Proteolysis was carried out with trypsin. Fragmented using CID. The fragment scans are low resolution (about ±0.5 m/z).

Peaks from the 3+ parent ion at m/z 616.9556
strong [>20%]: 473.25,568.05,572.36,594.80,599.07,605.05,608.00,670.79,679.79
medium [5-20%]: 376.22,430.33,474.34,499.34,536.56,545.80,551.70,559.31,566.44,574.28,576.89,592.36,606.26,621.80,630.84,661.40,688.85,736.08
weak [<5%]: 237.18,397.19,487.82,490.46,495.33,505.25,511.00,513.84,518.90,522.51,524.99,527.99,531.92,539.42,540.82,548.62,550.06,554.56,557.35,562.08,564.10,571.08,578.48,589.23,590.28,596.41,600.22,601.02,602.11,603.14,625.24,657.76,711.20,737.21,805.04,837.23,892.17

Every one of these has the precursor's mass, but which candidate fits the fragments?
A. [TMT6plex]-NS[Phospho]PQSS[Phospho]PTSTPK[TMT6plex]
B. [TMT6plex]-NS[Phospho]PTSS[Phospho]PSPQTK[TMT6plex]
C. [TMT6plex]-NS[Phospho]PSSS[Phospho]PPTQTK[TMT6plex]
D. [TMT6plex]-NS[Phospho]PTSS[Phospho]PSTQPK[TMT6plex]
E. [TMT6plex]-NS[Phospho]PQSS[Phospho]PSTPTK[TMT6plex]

A, [TMT6plex]-NS[Phospho]PQSS[Phospho]PTSTPK[TMT6plex]. Matched b and y ions per candidate: 12 for A, 6 for B, 5 for C, 8 for D and 9 for E.

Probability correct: 85%
Runners-up: [TMT6plex]-NSPQS[Phospho]S[Phospho]PTSTPK[TMT6plex] (confidence 5%); [TMT6plex]-NS[Phospho]PQS[Phospho]SPTSTPK[TMT6plex] (confidence 5%)
Peak annotations for the first candidate: 376.22 y1, 430.33 y6(2+), 473.25 y2, 474.34 y2+i, 513.84 y7(2+), 545.80 b8-H3PO4(2+), 572.36 y9-H3PO4(2+), 574.28 y3, 589.23 b9-H3PO4(2+), 594.80 b8(2+), 661.40 y4, 679.79 b10-H2O(2+), 688.85 b10(2+)